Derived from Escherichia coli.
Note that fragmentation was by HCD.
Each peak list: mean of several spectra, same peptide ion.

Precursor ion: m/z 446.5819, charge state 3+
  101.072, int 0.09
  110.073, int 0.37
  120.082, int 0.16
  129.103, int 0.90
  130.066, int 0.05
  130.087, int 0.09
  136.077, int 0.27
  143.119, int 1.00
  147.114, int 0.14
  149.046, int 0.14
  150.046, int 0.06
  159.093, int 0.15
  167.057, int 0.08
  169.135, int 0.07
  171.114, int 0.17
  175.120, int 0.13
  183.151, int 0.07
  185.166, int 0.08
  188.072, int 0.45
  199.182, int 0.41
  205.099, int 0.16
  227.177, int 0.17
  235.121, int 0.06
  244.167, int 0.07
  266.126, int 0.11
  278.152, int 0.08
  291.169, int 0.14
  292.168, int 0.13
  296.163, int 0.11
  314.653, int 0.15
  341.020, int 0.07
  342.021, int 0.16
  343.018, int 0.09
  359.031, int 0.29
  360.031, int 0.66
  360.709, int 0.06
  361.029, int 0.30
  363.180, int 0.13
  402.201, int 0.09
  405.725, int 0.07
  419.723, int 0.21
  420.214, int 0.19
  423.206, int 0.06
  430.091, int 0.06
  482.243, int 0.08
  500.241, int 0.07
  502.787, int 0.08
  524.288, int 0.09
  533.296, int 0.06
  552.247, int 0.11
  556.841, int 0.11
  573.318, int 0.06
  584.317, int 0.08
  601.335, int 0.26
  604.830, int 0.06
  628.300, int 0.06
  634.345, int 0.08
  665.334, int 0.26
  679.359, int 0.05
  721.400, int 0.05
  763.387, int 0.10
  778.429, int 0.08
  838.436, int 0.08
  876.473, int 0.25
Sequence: GIYKLETIEGSK
P(correct): 75%
Close rivals: GIYKLETLEGSK (prob. 20%)
Annotation, assuming the first:
143.119  a2
129.103  y1-H2O
136.077  imm(Y)
876.473  y8
420.214  y4
171.114  b2
291.169  y3
147.114  y1
763.387  y7
402.201  y4-H2O
524.288  b9^2
130.087  y1-NH3
502.787  y9^2
584.317  y10^2
634.345  y6
533.296  y5